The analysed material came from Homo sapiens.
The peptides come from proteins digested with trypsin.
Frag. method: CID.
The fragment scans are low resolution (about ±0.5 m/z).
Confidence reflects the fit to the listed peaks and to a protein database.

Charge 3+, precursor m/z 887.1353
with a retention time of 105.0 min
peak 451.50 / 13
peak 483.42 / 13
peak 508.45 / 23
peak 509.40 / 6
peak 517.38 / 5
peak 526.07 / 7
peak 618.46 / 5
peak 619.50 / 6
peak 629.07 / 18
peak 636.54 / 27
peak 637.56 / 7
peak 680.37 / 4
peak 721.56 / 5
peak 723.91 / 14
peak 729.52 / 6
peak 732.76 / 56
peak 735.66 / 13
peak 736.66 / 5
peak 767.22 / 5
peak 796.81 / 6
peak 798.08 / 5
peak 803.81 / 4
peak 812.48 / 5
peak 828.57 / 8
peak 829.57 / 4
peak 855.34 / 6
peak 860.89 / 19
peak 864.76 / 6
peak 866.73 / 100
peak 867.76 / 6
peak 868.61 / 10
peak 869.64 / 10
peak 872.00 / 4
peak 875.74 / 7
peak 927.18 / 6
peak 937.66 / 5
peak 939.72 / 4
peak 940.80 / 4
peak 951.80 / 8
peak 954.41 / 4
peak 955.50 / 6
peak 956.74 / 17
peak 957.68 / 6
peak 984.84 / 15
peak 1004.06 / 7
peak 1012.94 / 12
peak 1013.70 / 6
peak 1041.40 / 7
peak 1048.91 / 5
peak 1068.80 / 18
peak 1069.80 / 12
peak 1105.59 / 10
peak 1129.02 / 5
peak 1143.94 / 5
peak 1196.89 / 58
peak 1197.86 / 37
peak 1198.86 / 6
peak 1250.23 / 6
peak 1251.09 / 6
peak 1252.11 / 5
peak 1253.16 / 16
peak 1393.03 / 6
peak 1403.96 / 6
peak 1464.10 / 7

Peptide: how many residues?
18 residues long.

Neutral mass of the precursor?
2658.384 Da, i.e. (m/z − 1.00728) × 3.

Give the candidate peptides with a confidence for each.
(tmtpro)-ETWFSLQPVDSNSEVQGK(tmtpro) - very strong

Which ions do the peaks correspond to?
451.50 (y(1)), 508.45 (y(2)), 509.40 (y(2)+i), 517.38 (b(2)-H2O), 619.50 (y(3)-NH3), 636.54 (y(3)), 637.56 (y(3)+i), 721.56 (b(3)), 732.76 (y(11)²⁺), 735.66 (y(4)), 736.66 (y(4)+i), 796.81 (y(12)²⁺), 798.08 (b(11)²⁺), 855.34 (b(12)²⁺), 864.76 (y(5)), 868.61 (b(4)), 937.66 (b(5)-H2O), 951.80 (y(6)), 1012.94 (b(15)²⁺), 1068.80 (b(6)), 1069.80 (b(6)+i), 1196.89 (b(7)), 1197.86 (b(7)+i), 1393.03 (b(9)), 1464.10 (y(11))

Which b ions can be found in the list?
b3, b4, b6, b7, b9, b11, b12 and b15.

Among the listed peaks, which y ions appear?
y1, y2, y3, y4, y5, y6, y11 and y12.